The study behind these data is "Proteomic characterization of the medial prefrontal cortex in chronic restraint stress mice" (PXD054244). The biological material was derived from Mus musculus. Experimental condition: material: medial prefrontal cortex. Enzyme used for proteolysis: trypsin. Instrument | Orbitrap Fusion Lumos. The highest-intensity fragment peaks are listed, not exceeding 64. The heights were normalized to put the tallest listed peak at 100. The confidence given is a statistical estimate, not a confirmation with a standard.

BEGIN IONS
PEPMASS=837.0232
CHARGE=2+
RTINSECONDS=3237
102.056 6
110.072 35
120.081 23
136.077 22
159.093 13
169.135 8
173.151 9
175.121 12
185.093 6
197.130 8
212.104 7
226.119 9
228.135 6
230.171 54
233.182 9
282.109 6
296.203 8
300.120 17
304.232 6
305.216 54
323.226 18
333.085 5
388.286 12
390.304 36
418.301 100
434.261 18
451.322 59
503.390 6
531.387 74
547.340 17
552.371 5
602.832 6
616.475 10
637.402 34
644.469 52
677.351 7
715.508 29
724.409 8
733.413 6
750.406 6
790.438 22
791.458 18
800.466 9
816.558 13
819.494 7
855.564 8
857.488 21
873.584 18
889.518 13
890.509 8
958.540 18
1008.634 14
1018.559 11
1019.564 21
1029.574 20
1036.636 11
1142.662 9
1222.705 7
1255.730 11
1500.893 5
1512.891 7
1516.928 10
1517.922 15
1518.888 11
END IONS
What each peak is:
mz,ion
451.32,y_1
637.40,y_2
800.47,y_3
857.49,y_4
958.54,y_5
1029.57,y_6
1142.66,y_7
1255.73,y_8
418.30,b_1
531.39,b_2
644.47,b_3
715.51,b_4
816.56,b_5
873.58,b_6
1036.64,b_7
855.56,b_6-H2O
390.30,a_1
503.39,a_2
616.48,a_3
136.08,imm Y
159.09,imm W
305.22,whole tag
Ranking:
1. [TMTpro]-LLLATGYWK[TMTpro], 99%
PTMs: a TMTpro tag on the N-terminus and a TMTpro tag on K9; Chemical formula: C69[13C]14H131N13[15N]4O18; Calculated mass: 1672.0209 Da; Mass error: +6.5 ppm; Share of listed intensity explained: 56%; Bonds covered: 8 of 8; Protein: Tubulin--tyrosine ligase (Ttl, P38585); Taxon: Mus musculus; Order not fixed by the main ion series: none